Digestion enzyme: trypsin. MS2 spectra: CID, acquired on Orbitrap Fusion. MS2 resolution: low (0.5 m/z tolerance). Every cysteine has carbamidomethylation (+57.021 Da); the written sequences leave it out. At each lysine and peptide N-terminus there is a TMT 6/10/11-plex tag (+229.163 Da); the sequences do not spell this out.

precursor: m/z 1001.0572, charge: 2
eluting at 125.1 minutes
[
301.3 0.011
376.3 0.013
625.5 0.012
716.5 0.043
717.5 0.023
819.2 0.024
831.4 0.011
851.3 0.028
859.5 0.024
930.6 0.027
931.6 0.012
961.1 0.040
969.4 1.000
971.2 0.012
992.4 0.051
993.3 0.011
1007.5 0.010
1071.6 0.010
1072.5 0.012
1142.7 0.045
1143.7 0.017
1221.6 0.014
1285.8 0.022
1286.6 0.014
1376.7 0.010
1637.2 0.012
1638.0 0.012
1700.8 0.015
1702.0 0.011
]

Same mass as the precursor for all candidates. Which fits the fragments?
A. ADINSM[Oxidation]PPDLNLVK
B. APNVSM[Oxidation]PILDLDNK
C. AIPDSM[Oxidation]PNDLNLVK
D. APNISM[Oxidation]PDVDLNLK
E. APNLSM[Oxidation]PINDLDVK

Choice D (APNISM[Oxidation]PDVDLNLK).

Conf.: 99%
Matched peaks: b1 at 301.3 | y1 at 376.3 | b4 at 625.5 | y4 at 716.5 | y4 13C at 717.5 | y13 2+ at 851.3 | b6 at 859.5 | y6 at 930.6 | y6 13C at 931.6 | b8 at 1071.6 | b10 at 1285.8 | b10 13C at 1286.6